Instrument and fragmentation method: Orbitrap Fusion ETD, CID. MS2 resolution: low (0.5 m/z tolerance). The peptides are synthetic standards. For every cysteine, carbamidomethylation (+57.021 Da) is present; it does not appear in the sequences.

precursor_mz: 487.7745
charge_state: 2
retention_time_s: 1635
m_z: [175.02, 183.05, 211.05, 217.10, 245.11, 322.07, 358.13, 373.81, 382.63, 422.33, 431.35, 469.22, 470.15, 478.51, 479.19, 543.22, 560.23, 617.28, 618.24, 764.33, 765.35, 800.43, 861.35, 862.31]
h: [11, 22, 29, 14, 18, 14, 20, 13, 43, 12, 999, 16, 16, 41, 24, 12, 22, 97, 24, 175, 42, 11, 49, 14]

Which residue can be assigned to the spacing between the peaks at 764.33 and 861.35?
Peak-to-peak difference 97.02; matches proline (P), residue mass 97.05.

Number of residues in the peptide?
The peptide has 9 residues.

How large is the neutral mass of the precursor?
Neutral mass = 2 × (m/z − 1.00728) = 973.534 Da.

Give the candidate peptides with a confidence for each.
IPFGQSAVR
Conf.: 0.99

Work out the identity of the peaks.
y8(2+)	431.35
y7	764.33
y6	617.28
y8	861.35
y7(2+)	382.63
y7 isotope	765.35
b2	211.05
y6 isotope	618.24
y5	560.23
a2	183.05
b3	358.13
y8 isotope	862.31
y1	175.02

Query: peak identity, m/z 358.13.
The ion b3 gives the peak at m/z 358.13; it corresponds to the first 3 residues (IPF), charge 1+.